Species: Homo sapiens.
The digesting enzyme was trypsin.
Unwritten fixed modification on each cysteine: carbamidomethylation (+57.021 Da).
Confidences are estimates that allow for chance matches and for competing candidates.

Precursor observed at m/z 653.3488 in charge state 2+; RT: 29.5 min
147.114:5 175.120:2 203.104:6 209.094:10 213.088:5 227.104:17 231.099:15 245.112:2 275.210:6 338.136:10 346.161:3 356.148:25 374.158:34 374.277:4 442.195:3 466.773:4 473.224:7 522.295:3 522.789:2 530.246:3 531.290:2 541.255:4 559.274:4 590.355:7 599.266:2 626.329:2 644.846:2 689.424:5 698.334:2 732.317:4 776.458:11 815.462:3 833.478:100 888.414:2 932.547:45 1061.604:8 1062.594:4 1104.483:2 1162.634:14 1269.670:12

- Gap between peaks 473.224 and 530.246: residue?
  Taking the difference yields 57.022, in agreement with glycine (G), residue mass 57.021.

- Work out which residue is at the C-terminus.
  Residue: lysine (K).

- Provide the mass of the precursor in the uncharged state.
  With 1.00728 as the proton mass, (m/z − 1.00728) × 2 = 1304.683 Da.

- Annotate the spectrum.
  - 147.114: y1
- 275.210: y2
- 374.277: y3
- 590.355: y5
- 689.424: y6
- 776.458: y7
- 833.478: y8
- 932.547: y9
- 466.773: y9++
- 1061.604: y10
- 531.290: y10++
- 1162.634: y11
- 245.112: b2
- 374.158: b3
- 473.224: b4
- 530.246: b5
- 815.462: y8-H2O
- 522.295: y10-H2O++
- 522.789: y10-NH3++
- 227.104: b2-H2O
- 356.148: b3-H2O
- 599.266: b6-H2O
- 698.334: b7-H2O
- 346.161: a3
- 644.846: p-NH3++
- 203.104: internal-TE-CO
- 213.088: internal-TE-H2O
- 231.099: internal-TE

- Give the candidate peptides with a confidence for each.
  [Acetyl]-TTEVGSVSEVKK, probability 0.99